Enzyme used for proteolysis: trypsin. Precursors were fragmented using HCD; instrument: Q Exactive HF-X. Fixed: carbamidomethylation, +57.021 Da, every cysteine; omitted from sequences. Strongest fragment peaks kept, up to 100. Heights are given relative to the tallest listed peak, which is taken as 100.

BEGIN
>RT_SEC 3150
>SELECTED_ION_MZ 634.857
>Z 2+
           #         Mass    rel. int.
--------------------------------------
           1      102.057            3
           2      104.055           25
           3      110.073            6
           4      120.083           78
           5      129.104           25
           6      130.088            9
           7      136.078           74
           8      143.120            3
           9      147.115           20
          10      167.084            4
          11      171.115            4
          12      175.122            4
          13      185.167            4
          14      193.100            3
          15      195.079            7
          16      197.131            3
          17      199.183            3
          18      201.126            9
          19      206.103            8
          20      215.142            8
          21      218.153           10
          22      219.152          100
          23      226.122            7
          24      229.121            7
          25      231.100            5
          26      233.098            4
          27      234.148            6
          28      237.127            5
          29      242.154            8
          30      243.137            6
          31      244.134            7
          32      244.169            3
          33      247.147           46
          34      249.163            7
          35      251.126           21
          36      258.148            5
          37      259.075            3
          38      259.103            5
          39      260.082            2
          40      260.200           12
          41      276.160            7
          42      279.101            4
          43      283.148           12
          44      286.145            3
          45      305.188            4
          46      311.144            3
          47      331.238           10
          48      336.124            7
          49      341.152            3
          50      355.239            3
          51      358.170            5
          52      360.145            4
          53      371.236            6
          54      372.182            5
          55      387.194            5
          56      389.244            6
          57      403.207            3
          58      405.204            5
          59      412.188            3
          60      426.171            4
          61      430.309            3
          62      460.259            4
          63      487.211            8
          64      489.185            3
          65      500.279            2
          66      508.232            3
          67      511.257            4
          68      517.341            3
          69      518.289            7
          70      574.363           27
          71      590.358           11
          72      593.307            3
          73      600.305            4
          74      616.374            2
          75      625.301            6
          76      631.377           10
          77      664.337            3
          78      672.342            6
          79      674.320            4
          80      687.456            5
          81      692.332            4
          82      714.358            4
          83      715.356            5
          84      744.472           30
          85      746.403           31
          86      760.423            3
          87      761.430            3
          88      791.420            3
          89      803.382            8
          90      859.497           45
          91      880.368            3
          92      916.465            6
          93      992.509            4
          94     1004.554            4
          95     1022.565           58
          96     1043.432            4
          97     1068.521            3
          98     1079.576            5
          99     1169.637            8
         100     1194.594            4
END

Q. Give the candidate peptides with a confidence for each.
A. VFYDGLGSVIAK
P(correct): 99%

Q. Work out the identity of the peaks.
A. 219.152 = a_2; 120.083 = Imm-F; 136.078 = Imm-Y; 1022.565 = y_10; 247.147 = b_2; 859.497 = y_9; 744.472 = y_8; 574.363 = y_6; 129.104 = y_1-H2O; 147.115 = y_1; 283.148 = internal FY-CO; 331.238 = y_3; 218.153 = y_2; 130.088 = y_1-NH3; 201.126 = y_2-NH3; 1169.637 = y_11; 244.134 = internal GSV; 226.122 = internal GSV-H2O; 336.124 = internal YDG; 371.236 = internal SVIA; 687.456 = y_7; 258.148 = internal LGS; 171.115 = internal GL; 1004.554 = y_10-H2O; 279.101 = internal YD; 426.171 = internal FYD; 430.309 = y_4; 517.341 = y_5; 311.144 = internal FY; 143.120 = internal GL-CO; 286.145 = internal DGL